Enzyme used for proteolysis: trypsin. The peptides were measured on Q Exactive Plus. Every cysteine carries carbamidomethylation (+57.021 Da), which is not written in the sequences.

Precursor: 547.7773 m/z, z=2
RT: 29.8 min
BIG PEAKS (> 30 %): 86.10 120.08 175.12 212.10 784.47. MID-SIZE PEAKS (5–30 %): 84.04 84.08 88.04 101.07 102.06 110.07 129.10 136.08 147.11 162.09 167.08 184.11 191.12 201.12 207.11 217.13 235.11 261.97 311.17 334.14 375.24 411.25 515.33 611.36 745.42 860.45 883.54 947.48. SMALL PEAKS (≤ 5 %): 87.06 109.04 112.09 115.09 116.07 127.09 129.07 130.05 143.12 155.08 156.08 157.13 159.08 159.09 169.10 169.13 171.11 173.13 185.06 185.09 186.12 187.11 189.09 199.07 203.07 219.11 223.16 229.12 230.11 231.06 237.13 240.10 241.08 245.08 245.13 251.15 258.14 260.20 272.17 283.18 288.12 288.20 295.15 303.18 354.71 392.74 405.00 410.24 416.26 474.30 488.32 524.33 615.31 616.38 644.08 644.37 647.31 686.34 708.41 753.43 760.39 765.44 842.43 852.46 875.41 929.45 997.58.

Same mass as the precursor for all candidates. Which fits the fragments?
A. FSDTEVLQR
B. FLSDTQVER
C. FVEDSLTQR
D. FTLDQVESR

Answer A: FSDTEVLQR. Tally of matched b and y ions: 9 for A, 2 for B, 3 for C and 2 for D.

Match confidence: 99%
Matched peaks:
Imm-E-H2O	84.04
Imm-L/I	86.10
Imm-D	88.04
Imm-Q	101.07
Imm-E	102.06
Imm-R-NH3	112.09
Imm-F	120.08
y(1)	175.12
a(2)	207.11
b(2)	235.11
y(2)	303.18
y(3)	416.26
y(4)	515.33
y(5)	644.37
y(6)	745.42
y(7)-H2O	842.43
y(7)	860.45
y(8)	947.48